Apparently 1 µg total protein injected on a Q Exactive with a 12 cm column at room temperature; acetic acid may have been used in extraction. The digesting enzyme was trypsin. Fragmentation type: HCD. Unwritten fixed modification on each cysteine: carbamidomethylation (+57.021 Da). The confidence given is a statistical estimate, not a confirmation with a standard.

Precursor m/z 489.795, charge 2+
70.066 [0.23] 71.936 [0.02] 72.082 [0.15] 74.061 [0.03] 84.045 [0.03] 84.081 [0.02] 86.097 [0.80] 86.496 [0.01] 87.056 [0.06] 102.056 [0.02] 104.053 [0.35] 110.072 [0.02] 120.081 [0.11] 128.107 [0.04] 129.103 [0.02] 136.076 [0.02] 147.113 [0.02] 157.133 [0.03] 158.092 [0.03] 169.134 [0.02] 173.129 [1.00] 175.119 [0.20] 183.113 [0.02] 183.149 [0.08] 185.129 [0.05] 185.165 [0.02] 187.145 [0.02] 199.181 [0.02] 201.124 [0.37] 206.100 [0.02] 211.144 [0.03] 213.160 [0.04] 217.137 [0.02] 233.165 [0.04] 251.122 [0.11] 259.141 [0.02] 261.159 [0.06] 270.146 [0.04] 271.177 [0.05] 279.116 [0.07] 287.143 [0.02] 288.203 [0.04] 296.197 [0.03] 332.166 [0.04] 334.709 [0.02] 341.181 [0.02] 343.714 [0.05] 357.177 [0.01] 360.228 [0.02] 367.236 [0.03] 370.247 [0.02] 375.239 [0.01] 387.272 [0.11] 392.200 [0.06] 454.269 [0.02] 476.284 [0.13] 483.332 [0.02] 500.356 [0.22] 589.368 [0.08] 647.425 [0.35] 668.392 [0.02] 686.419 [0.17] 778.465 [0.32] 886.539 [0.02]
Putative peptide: SLMFLVLR 99%
Theoretical neutral mass: 977.5732 Da; Bonds covered: 6 of 7
Ion assignments: y(1) 175.12; y(2) 288.20; y(3) 387.27; y(4) 500.36; y(5) 647.43; y(6) 778.47; b(2) 201.12; b(3) 332.17; y(1)-NH3 158.09; y(2)-NH3 271.18; y(3)-NH3 370.25; y(4)-NH3 483.33; b(2)-H2O 183.11; a(2) 173.13; int. LV-CO 185.17; int. LV 213.16; int. FL-CO 233.17; int. MF-CO 251.12; int. FL 261.16; int. MF 279.12; int. FLV 360.23; int. LMF 392.20; imm V 72.08; imm L/I 86.10; imm M 104.05; imm F 120.08